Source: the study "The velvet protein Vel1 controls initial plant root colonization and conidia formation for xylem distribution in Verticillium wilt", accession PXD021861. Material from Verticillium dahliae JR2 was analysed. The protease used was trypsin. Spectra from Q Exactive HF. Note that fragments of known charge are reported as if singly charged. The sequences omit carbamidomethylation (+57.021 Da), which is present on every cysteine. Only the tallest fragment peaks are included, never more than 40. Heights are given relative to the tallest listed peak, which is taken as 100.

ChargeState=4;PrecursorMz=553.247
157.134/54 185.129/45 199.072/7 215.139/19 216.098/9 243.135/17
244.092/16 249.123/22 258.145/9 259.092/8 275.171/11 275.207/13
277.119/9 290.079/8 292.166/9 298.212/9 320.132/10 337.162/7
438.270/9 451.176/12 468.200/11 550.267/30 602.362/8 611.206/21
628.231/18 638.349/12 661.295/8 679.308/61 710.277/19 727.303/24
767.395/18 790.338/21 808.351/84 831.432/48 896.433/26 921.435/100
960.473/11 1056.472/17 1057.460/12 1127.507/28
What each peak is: y2+ 275.207; b3-NH3+ 320.132; b3+ 337.162; y3+ 438.270; b4-NH3+ 451.176; b4+ 468.200; b5-NH3+ 611.206; b5+ 628.231; y5+ 638.349; b6-NH3+ 710.277; b6+ 727.303; y6+ 767.395; y7+ 896.433; y8+ 1056.472; y9+ 1127.507
Suggested sequence: QAHMCVLNEACEEEAYKK (confident)
Explained intensity: 28% | Bond coverage: 11 of 17